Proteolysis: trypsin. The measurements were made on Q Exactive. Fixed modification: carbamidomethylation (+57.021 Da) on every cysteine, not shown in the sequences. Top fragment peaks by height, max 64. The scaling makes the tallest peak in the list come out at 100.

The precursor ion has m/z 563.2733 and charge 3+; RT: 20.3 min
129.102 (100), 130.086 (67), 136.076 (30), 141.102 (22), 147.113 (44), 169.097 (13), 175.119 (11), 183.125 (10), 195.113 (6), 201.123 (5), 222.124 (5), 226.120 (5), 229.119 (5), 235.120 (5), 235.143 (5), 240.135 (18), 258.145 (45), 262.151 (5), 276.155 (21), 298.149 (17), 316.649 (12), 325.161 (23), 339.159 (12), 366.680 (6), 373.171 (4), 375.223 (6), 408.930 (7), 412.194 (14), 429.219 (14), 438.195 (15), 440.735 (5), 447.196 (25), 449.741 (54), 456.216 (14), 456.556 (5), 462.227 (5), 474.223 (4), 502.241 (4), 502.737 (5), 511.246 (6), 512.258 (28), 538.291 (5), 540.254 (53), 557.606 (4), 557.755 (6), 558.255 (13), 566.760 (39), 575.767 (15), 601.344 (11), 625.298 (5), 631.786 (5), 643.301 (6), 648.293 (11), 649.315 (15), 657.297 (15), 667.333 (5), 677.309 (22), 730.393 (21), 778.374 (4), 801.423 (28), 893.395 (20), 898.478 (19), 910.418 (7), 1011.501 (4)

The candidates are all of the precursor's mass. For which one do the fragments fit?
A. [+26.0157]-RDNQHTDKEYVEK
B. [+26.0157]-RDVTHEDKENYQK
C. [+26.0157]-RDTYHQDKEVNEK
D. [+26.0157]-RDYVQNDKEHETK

Select A ([+26.0157]-RDNQHTDKEYVEK). Matched b and y ions per candidate: 18 for A, 3 for B, 4 for C and 4 for D.

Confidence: good
Fragment ions: 147.113 [y(1)], 276.155 [y(2)], 375.223 [y(3)], 538.291 [y(4)], 667.333 [y(5)], 1011.501 [y(8)], 183.125 [b(1)], 298.149 [b(2)], 412.194 [b(3)], 540.254 [b(4)], 677.309 [b(5)], 339.159 [b(5)++], 778.374 [b(6)], 893.395 [b(7)], 447.196 [b(7)++], 511.246 [b(8)++], 575.767 [b(9)++], 657.297 [b(10)++], 129.102 [y(1)-H2O], 130.086 [y(1)-NH3], 258.145 [y(2)-H2O], 649.315 [y(5)-H2O], 325.161 [y(5)-H2O++], 438.195 [b(7)-H2O++], 502.241 [b(8)-H2O++], 502.737 [b(8)-NH3++], 566.760 [b(9)-H2O++], 648.293 [b(10)-H2O++], 512.258 [a(4)], 557.606 [prec-NH3+++], 201.123 [internal-VE-CO], 229.119 [internal-VE], 373.171 [internal-DKE], 474.223 [internal-TDKE], 136.076 [imm Y]